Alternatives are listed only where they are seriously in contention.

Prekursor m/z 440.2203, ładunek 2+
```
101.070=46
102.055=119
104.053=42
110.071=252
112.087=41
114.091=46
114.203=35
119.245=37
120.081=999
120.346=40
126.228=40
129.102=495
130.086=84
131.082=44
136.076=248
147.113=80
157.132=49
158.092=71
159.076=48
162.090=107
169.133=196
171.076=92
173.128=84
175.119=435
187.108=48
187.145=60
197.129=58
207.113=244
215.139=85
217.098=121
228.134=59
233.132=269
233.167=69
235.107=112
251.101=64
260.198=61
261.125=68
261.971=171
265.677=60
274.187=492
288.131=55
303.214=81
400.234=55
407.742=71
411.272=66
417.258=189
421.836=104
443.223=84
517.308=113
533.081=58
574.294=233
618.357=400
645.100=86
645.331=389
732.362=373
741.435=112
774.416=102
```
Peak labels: 175.119 (y1), 274.187 (y2), 574.294 (y5), 645.331 (y6), 732.362 (y7), 235.107 (b2), 158.092 (y1-17), 443.223 (y4-17), 217.098 (b2-18), 288.131 (b3-18), 207.113 (a2), 131.082 (int. SA-28), 159.076 (int. SA), 112.087 (immonium R-17), 120.081 (immonium F)
Interpretation: FSANADVR - very strong
Mods: none
Error: +1.6 ppm
Share of listed intensity explained: 45%
Backbone bonds with an ion: 5 of 7
Precursor neutral mass: 878.426 Da
Residues the ladder does not order: N4-D6

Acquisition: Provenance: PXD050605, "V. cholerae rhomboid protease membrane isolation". Species of origin: Vibrio cholerae O1 biovar El Tor str. N16961. Sample conditions: strain: N16961; material: membrane fraction; fraction: gel band 10. For digestion, trypsin was used. Instrument | Orbitrap Fusion Lumos.